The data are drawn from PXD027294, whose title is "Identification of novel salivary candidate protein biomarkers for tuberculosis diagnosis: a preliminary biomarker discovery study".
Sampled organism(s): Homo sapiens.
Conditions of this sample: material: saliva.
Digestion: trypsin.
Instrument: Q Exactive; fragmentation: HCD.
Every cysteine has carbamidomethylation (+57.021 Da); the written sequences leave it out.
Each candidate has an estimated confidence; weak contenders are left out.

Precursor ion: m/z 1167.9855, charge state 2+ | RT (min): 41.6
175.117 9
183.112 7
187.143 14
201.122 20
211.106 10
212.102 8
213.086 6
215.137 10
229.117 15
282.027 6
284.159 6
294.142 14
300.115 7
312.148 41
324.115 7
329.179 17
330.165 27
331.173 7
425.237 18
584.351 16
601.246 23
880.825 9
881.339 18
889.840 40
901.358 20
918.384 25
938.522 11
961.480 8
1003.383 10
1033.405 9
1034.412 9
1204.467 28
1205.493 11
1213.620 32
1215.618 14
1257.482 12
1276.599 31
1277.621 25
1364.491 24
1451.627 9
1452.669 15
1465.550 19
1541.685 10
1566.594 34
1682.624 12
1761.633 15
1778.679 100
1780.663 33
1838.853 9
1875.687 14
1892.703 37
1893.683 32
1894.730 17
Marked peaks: y(1) +R = 175.117 | y(4) +CEH = 601.246 | y(6) +W(+31.99)V = 918.384 | y(7) +D = 1033.405 | y(9) +GN = 1204.467 | y(10) +C = 1364.491 | y(11) +T = 1465.550 | y(12) +T = 1566.594 | y(14) +PD = 1778.679 | y(14)++ = 889.840 | y(15) +N = 1892.703 | b(2) +EV = 229.117 | b(3) +T = 330.165 | b(16) = 1894.730 | y(6)-NH3 = 901.358 | y(14)-NH3 = 1761.633 | y(14)-H2O++ = 880.825 | y(14)-NH3++ = 881.339 | y(15)-NH3 = 1875.687 | b(2)-H2O = 211.106 | b(3)-H2O = 312.148 | b(4)-H2O = 425.237 | a(2) = 201.122 | internal-TI-CO = 187.143 | internal-NP = 212.102 | internal-PD = 213.086 | internal-TI = 215.137 | internal-TIN = 329.179 | y(7) M+1 = 1034.412
Hits: {"EVTINPDTTCGNDW(+31.99)VCEHR": "90%"}
Elemental formula: C94H143N29O37S2; Calculated monoisotopic mass: 2333.9641 Da; Precursor mass error: -3.3 ppm; Intensity explained: 65%; Bonds covered: 13 of 18; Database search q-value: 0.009; Precursor neutral mass: 2333.956 Da; Stretches of unproven order: E1-V2, P6-D7, G11-N12, W14-V15, E17-H18